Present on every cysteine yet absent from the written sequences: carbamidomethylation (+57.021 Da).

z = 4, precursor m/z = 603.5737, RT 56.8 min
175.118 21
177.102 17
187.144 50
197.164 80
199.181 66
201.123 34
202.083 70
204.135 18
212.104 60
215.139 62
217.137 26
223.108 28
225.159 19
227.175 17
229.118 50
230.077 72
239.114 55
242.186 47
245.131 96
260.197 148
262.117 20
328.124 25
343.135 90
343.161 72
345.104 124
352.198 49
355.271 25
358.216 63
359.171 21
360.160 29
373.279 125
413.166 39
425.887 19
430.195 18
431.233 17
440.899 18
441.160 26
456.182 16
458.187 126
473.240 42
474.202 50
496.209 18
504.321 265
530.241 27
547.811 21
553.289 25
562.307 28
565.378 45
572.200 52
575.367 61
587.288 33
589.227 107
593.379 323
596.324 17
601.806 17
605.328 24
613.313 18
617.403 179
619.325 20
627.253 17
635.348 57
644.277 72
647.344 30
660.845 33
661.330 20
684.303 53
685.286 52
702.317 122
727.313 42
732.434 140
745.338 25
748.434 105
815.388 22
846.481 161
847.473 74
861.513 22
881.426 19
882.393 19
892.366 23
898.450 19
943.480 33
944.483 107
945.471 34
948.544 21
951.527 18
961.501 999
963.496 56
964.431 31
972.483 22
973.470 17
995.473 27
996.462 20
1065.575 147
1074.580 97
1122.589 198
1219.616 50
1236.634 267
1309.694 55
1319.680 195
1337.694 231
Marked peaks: 187.14 (y3²⁺); 199.18 (internal II-CO); 201.12 (internal LD-CO); 202.08 (internal DN-CO); 212.10 (internal PN); 215.14 (internal IT); 217.14 (internal IM-CO); 225.16 (b2-NH3); 227.18 (internal II); 229.12 (internal LD); 230.08 (internal DN); 239.11 (internal TH); 242.19 (b2); 245.13 (internal IM); 260.20 (y2); 262.12 (internal NF); 343.16 (internal LDN); 345.10 (internal DND); 352.20 (internal ITH); 355.27 (b3); 358.22 (internal IML); 359.17 (internal PNF); 360.16 (internal DIM); 373.28 (y3); 458.19 (internal LDND); 473.24 (internal DIML); 474.20 (internal NDIM); 504.32 (y4); 553.29 (b10-NH3²⁺); 565.38 (a5); 575.37 (b5-H2O); 593.38 (b5); 617.40 (y5); 644.28 (internal PNFNGN); 660.85 (b12-NH3²⁺); 732.43 (y6); 846.48 (y7); 943.48 (y8-H2O); 944.48 (y8-NH3); 945.47 (b17-H2O²⁺); 951.53 (b8); 961.50 (y8); 1065.58 (b9); 1074.58 (y9); 1122.59 (b10); 1219.62 (b11-NH3); 1236.63 (b11); 1309.69 (a12); 1319.68 (b12-H2O); 1337.69 (b12)
Candidates:
1) KIITHPNFNGNTLDNDIMLIK: confident
Chemical formula: C107H175N29O32S; Precursor error: -0.9 ppm; Peptide ends: one end was not made by the enzyme

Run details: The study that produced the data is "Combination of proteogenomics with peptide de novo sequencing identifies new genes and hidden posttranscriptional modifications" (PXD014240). The sample derives from Sordaria macrospora. Sample details: strain: R19027 (wild type); genotype: wild type; genome: PRJNA391581; material: mycelium; time: 7 days; medium: BMM liquid medium; method: trypsin digestion, pH 8. Proteolysis was carried out with trypsin.